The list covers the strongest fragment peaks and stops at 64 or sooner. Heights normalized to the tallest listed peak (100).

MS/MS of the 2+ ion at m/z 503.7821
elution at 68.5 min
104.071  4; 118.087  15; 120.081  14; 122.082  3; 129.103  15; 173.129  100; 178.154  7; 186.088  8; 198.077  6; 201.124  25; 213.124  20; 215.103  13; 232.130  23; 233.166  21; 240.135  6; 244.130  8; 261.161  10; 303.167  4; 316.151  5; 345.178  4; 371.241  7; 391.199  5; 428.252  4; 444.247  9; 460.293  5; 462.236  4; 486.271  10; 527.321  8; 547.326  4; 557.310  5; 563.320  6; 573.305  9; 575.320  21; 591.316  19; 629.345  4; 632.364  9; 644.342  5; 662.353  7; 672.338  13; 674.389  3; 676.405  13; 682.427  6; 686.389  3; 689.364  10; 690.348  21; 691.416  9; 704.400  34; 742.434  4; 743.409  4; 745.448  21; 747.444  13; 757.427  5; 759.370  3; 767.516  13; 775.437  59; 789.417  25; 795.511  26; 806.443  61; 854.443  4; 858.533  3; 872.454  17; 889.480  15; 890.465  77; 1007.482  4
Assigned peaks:
ion	m/z
y(1) +V	118.09
y(2) +N	232.13
y(3) +A	303.17
y(5) +FL	563.32
y(6) +K	691.42
y(7) +D	806.44
b(2) +SL	201.12
b(3) +D	316.15
b(4) +K	444.25
b(5) +F	591.32
b(6) +L	704.40
b(7) +A	775.44
b(8) +N	889.48
y(2)-NH3	215.10
y(6)-NH3	674.39
y(7)-NH3	789.42
b(5)-H2O	573.31
b(6)-H2O	686.39
b(7)-H2O	757.43
b(8)-NH3	872.45
a(2)	173.13
a(6)	676.41
a(7)	747.44
int. AN	186.09
int. FL-CO	233.17
int. DK	244.13
int. FL	261.16
int. DKF	391.20
int. KFLA	460.29
F immonium	120.08
Likeliest peptide: SLDKFLANV (confidence 99%)
Modifications: none
Intensity explained: 60%
Bond coverage: 7 of 8
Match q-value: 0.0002
Species: Bos taurus

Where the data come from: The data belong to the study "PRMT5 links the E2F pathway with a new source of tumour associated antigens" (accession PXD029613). The sample derives from Homo sapiens. HLA class I complexes immunoprecipitated with W6/32 antibody, eluted with acetic acid, peptides separated on ProSwift RP-1S into two pooled fractions (even/odd), label-free, Orbitrap Fusion Lumos. Sample conditions: strain: HCT116; material: colon cancer cells. Keep in mind that nobody digested this sample with a protease before measuring it. Tandem mass spectra were obtained on Orbitrap Fusion Lumos.